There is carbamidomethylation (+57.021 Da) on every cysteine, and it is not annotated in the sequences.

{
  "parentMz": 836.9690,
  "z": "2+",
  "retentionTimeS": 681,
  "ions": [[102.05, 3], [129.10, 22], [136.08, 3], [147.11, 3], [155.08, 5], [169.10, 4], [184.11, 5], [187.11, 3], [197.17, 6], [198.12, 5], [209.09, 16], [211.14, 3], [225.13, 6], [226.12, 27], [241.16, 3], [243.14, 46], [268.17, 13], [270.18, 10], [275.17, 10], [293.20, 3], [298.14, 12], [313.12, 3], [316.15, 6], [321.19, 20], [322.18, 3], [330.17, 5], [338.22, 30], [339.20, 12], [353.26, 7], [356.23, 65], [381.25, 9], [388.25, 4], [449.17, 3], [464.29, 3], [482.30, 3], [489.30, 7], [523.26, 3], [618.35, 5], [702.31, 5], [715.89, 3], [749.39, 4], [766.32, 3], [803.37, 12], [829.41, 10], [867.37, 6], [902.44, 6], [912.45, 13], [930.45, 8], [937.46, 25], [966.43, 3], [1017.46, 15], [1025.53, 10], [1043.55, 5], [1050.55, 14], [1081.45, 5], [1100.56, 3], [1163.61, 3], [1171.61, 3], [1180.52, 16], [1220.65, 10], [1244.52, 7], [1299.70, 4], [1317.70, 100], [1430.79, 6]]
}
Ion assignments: {"imm E": 102.05, "y1-H2O": 129.10, "y1": 147.11, "internal PG": 155.08, "internal LP": 211.14, "b2-H2O": 225.13, "b2-NH3": 226.12, "b2": 243.14, "internal LPG": 268.17, "y3": 275.17, "b3-H2O": 338.22, "b3-NH3": 339.20, "b3": 356.23, "internal LPGL": 381.25, "y4": 388.25, "internal TSME": 449.17, "internal PGLIT": 482.30, "y5": 489.30, "y14++": 715.89, "y7": 749.39, "y9": 937.46, "y10": 1050.55, "y12": 1220.65, "y13-H2O": 1299.70, "y13": 1317.70, "y14": 1430.79}
Best match: NKLPGLITSMETIGAK
Match confidence: 99%
Other possibilities: none found
Molecular formula: C73H129N19O23S
Precursor error: +0.3 ppm
Matched intensity: 63%
Bond coverage: 10 of 15
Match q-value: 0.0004
Order not shown by the fragments: N1-K2, G5-L6, T8-S9, M10-E11, G14-A15

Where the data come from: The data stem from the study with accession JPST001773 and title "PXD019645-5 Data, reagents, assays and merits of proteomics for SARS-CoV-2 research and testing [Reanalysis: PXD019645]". For digestion, trypsin was used. Instrument: Orbitrap Fusion Lumos.